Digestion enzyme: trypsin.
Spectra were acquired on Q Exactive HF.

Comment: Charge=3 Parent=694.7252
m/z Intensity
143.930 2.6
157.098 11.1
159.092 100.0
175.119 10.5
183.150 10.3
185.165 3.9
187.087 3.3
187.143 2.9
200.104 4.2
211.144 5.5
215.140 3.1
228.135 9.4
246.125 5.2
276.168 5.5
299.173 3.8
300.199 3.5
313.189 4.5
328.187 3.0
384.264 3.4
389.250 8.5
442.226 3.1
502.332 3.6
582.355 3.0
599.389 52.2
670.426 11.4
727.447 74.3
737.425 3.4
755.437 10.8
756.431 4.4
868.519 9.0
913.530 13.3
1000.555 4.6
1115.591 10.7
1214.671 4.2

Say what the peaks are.
159.092 → W immonium
727.447 → y7
599.389 → y5
913.530 → y8
670.426 → y6
157.098 → b2
755.437 → b8
1115.591 → y10
175.119 → y1
183.150 → int(PL-CO)
228.135 → b3
868.519 → b9
389.250 → y3
211.144 → int(PL)
276.168 → y2
1000.555 → y9
313.189 → int(GAAL)
1214.671 → y11
200.104 → int(GAA)
299.173 → b4
502.332 → y4
300.199 → y5^2+
737.425 → b8-H2O
215.140 → int(TL)
328.187 → int(LVD)
582.355 → y5-NH3
187.143 → int(TL-CO)

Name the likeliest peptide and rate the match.
VGAALETLLVDSWGAPLLTR
Probability: 99%

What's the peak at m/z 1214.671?
That's y11 at m/z 1214.671, in other words the last 11 residues (VDSWGAPLLTR), charge 1+.

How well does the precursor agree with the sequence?
Theoretical m/z 694.7246; mass error +0.8 ppm.